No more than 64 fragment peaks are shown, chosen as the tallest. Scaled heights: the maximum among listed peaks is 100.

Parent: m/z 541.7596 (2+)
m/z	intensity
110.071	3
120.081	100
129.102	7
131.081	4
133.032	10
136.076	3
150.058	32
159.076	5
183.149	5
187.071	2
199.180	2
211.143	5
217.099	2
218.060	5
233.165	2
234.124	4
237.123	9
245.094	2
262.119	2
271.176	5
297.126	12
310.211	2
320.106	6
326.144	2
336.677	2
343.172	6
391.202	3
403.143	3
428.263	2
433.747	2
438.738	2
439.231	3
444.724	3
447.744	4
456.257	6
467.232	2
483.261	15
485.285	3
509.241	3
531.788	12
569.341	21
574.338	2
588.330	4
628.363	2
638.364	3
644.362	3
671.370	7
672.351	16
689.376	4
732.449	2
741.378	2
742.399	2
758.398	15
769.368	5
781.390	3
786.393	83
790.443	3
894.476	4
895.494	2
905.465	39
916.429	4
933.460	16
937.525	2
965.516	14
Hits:
  DARLLCNFM [0.99]
Modified residues: none
Molecular formula: C46H75N13O13S2
Bond coverage: 7 of 8
Source protein: Proteasome subunit alpha type-1 (PSMA1, P25786)
Residues: 80-88
Protein's organism: Homo sapiens
Precursor neutral mass: 1081.505 Da
Residues whose order the peaks leave open: D1-A2
Assignments:
120.081,imm(F)
150.058,y1
159.076,a2
187.071,b2
217.099,internal-LC
218.060,internal-CN
234.124,internal-NF-CO
262.119,internal-NF
297.126,y2
326.144,b3-NH3
336.677,b6(2+)
343.172,b3
428.263,a4
439.231,b4-NH3
456.257,b4
467.232,b8(2+)
569.341,b5
672.351,b6
758.398,a7
769.368,b7-NH3
786.393,b7
905.465,a8
916.429,b8-NH3
933.460,b8

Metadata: The study covers Escherichia coli and Homo sapiens. The sample: strain: A549; material: cells. The peptides were measured without protease digestion. Precursors were fragmented using HCD; instrument: Orbitrap Exploris 480.